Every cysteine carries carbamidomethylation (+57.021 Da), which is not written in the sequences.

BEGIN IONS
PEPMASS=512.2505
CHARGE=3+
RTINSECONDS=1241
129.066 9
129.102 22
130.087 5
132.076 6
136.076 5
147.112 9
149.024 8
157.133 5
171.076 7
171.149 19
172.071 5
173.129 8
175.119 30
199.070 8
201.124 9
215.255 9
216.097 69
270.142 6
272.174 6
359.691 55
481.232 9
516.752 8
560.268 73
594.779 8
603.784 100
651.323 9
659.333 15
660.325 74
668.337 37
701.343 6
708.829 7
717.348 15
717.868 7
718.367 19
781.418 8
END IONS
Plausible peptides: {"TNLSSAQDSGGWRR": "99%"}
Modified residues: none
Formula: C62H99N23O23
Monoisotopic mass: 1533.7284 Da
Mass error: +0.8 ppm
Matched intensity: 73%
Bond coverage: 8 of 13
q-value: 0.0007
From protein: Glucose-6-phosphate 1-dehydrogenase (zwf, Q0RH17)
Taxon: Frankia alni
Observed mass: 1533.730 Da
Stretches of unproven order: Q7-D8, S9-R13
Fragment assignments: internal LS-CO at 173.129, y1 at 175.119, b2-NH3 at 199.070, internal LS at 201.124, b2 at 216.097, y6++ at 359.691, y8++ at 481.232, y9++ at 516.752, y10++ at 560.268, y11-H2O++ at 594.779, y11++ at 603.784, y12-H2O++ at 651.323, y12++ at 660.325, y6-NH3 at 701.343, y13-NH3++ at 708.829, y13++ at 717.348, y6 at 718.367

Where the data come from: The sample comes from Frankia alni. Enzyme: trypsin. Mass spectrometer used: Q Exactive HF.